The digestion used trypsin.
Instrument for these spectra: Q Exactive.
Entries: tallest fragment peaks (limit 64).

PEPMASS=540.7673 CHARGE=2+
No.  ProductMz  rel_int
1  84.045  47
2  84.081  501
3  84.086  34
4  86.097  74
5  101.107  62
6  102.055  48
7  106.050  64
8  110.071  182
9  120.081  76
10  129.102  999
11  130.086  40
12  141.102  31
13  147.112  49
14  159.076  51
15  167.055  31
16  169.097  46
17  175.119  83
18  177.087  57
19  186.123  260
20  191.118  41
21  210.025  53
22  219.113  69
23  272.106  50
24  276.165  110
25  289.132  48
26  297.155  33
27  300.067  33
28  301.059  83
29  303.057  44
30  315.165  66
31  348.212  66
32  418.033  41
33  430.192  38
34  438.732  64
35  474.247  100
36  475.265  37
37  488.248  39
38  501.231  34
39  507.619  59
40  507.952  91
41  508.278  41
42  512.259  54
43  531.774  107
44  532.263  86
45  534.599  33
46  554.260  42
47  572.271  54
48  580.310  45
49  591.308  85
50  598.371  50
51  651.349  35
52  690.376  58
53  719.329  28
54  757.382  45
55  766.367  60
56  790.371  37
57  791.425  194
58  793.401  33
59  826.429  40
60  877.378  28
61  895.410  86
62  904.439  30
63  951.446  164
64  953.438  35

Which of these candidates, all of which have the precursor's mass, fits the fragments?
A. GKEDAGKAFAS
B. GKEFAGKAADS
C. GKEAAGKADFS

Answer: A

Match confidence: 0.99
Assigned peaks: immonium E-H2O (84.045) | immonium K-NH3 (84.081) | immonium K (101.107) | immonium E (102.055) | y1 (106.050) | immonium F (120.081) | y2-H2O (159.076) | b2-NH3 (169.097) | y2 (177.087) | b2 (186.123) | b3-H2O (297.155) | b3 (315.165) | b4 (430.192) | b10++ (488.248) | b5 (501.231) | y10++ (512.259) | precursor-NH3++ (532.263) | y6 (580.310) | y7 (651.349) | b8 (757.382) | y8 (766.367) | y9 (895.410) | b9 (904.439)